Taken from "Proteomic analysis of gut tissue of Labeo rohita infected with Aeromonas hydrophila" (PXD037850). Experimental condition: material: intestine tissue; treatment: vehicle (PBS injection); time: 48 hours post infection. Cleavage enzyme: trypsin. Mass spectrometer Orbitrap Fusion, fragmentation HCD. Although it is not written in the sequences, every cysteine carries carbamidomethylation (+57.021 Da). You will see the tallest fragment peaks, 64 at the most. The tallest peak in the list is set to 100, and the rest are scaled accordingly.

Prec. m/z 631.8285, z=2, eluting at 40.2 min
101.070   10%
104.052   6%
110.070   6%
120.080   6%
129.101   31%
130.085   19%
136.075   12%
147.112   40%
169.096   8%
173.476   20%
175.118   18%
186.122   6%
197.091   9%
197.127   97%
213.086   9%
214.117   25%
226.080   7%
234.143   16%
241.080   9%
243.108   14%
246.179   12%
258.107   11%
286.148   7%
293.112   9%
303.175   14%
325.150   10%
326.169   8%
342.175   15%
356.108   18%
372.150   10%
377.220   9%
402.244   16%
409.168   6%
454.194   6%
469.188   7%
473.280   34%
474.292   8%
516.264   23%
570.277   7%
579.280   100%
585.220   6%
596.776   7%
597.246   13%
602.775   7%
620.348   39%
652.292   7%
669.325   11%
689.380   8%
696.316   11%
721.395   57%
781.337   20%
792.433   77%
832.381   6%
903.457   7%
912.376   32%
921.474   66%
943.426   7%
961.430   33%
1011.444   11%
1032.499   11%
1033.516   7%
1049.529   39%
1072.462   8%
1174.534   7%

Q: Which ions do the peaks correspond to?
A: y1 (175.118); y2 (303.175); y3 (402.244); y4 (473.280); y5 (620.348); y6 (721.395); y7 (792.433); y8 (921.474); y9 (1049.529); b2 (214.117); b3 (342.175); y2-NH3 (286.148); y8-H2O (903.457); y9-NH3 (1032.499); y9-H2O 2+ (516.264); b2-NH3 (197.091); b3-NH3 (325.150); b4-NH3 (454.194); a2 (186.122); int(NQ) (243.108); int(QE) (258.107); int(NQE) (372.150); immonium Q (101.070); immonium F (120.080)

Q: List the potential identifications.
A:
* VNQEATFAVQR - 99%

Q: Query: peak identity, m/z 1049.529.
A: Peak m/z 1049.529 -> y9: the last 9 residues (QEATFAVQR), charge 1+.

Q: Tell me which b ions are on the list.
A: b2 and b3.

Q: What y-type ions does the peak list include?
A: y1, y2, y3, y4, y5, y6, y7, y8 and y9.

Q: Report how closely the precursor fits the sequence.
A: The expected m/z is 631.8280, making the error +0.8 ppm.